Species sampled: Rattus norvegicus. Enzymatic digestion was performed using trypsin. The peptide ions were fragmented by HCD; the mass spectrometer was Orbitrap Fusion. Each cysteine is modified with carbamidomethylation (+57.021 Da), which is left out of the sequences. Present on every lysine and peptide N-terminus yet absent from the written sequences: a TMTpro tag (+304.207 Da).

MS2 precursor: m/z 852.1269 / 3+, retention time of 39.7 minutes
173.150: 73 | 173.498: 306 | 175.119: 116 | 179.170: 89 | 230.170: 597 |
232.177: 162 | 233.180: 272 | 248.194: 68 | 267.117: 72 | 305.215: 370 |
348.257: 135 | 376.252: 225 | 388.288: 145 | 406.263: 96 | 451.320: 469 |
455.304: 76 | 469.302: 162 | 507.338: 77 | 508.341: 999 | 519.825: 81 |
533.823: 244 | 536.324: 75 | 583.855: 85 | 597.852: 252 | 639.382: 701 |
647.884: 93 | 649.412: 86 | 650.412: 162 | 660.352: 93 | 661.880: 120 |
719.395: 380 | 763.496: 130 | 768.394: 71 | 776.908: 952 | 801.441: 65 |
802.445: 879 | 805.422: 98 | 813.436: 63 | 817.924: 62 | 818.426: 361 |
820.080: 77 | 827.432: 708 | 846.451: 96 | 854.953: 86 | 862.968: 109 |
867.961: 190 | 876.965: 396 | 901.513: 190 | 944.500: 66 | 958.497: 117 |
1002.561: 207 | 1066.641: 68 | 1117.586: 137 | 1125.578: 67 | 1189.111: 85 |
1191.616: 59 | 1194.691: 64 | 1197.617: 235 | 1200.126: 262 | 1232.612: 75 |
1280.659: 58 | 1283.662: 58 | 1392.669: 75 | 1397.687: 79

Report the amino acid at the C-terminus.
K (lysine).

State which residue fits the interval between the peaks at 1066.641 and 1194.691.
Peak-to-peak difference 128.050; matches glutamine (Q), residue mass 128.059.

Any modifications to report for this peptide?
Nope.

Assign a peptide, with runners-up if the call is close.
AKEEQQDDTVYMGK
Match probability: 0.99

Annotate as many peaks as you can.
{"intact tag": 305.22, "a1": 348.26, "b1": 376.25, "y1": 451.32, "b3^2": 469.30, "y2": 508.34, "b4^2": 533.82, "b5^2": 597.85, "y3": 639.38, "b6^2": 661.88, "b7^2": 719.40, "b8-NH3^2": 768.39, "b8^2": 776.91, "y4": 802.45, "b9-H2O^2": 818.43, "b9^2": 827.43, "parent-NH3^3": 846.45, "b10-H2O^2": 867.96, "b10^2": 876.97, "y5": 901.51, "b11^2": 958.50, "y6": 1002.56, "b4": 1066.64, "y7": 1117.59, "b5": 1194.69, "y8": 1232.61}

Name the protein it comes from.
Dynactin subunit 1 (Dctn1, P28023), residues 1236 to 1249 (shared; other genes: 1).

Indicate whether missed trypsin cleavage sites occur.
1 missed: after K2.

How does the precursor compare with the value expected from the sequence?
Compared with the calculated m/z (852.1262), the error amounts to +0.9 ppm.